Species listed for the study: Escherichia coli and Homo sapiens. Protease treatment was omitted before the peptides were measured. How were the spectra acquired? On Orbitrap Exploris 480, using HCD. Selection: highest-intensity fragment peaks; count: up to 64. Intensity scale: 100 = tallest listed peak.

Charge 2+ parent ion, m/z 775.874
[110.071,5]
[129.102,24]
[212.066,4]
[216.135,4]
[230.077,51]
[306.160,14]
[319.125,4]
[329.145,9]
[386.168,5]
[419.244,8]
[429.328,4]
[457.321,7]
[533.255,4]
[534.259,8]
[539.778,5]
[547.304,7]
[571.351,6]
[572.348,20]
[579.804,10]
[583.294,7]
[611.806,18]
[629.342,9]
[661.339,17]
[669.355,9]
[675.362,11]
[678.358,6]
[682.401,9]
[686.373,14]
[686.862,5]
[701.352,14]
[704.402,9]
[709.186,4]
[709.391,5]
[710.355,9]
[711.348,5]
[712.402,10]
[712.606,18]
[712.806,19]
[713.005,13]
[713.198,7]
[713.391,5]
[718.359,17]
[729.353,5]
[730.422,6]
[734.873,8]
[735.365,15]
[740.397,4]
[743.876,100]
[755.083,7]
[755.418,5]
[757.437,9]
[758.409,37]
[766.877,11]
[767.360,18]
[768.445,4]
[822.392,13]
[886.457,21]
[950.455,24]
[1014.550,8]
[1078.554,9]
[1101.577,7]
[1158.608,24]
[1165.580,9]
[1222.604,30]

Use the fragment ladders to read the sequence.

Converting the precursor at m/z 775.874 (2+) to neutral mass gives 1549.733 Da.

y ions in order from the C-terminus, measured from water plus a proton (19.018):
y2 306.160: +287.142 = perhaps M + R, or T + W (order unknown)
y3 419.244: +113.084 = L/I
y4 547.304: +128.060 = Q
y5 675.362: +128.058 = Q
y6 822.392: +147.030 = M(+15.99)
y7 950.455: +128.063 = Q
y8 1078.554: +128.099 = K
y9 1165.580: +87.026 = S
y10 1222.604: +57.024 = G
The last y ion falls 328.14 short of MH+, which corresponds to an unassigned stretch

Take a proton (1.007) as the start and read the b series from the N-terminus:
b2 230.077: +229.070 = perhaps D + N (order unknown)
b3 329.145: +99.068 = V
b4 386.168: +57.023 = G
b? 729.353: +343.185 = an unassigned stretch

Putting the steps together: <229.070>VGSKQM(+15.99)QQL<287.142>. This is not a full sequence. Mass does not tell L from I, so L stands for either.

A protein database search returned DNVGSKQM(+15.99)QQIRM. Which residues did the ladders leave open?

Gap 229.070 -> DN (229.070)
Gap 287.142 -> RM (287.142)
Whole peptide: calculated 1549.734 Da, measured 1549.733.

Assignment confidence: very strong
Peak labels: 212.07 -> b2-H2O, 230.08 -> b2, 306.16 -> y2, 329.15 -> b3, 386.17 -> b4, 419.24 -> y3, 539.78 -> y8 2+, 547.30 -> y4, 579.80 -> y10-CH4SO 2+, 583.29 -> y9 2+, 611.81 -> y10 2+, 629.34 -> y11-CH4SO 2+, 661.34 -> y11 2+, 675.36 -> y5, 701.35 -> b12 2+, 711.35 -> b7-H2O, 718.36 -> y12 2+, 729.35 -> b7, 743.88 -> parent-CH4SO 2+, 766.88 -> parent-H2O 2+, 767.36 -> parent-NH3 2+, 822.39 -> y6, 886.46 -> y7-CH4SO, 950.46 -> y7, 1014.55 -> y8-CH4SO, 1078.55 -> y8, 1101.58 -> y9-CH4SO, 1158.61 -> y10-CH4SO, 1165.58 -> y9, 1222.60 -> y10